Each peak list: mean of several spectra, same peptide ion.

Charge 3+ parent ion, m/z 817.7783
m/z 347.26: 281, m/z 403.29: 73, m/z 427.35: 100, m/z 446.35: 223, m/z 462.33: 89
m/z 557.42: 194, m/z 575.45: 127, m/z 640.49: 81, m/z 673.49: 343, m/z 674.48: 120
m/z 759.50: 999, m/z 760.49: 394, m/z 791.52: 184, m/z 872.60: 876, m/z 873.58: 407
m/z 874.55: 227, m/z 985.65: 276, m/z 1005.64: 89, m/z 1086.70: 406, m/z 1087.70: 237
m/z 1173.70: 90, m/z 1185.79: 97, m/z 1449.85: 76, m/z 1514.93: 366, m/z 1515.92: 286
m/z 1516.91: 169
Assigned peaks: y(3) (347.26); y(4) (446.35); y(7) (759.50); y(8) (872.60); y(9) (985.65); y(10) (1086.70); y(11) (1185.79); y(14) (1514.93); b(4) (462.33); b(7)-H2O (791.52); b(13)-NH3 (1449.85); b(5)-H2O or y(5)-H2O (557.42); y(5) or b(5) (575.45); y(7) iso1 (760.49); y(8) iso1 (873.58); y(10) iso1 (1087.70); y(14) iso1 (1515.92)
Putative IDs:
1. FQSVISFKPTMVTILSPEVAEK - 90%
Bond coverage: 9 of 21

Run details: Source organism: Zea mays. Ions fragmented via HCD. MS2 resolution: low (0.5 m/z tolerance).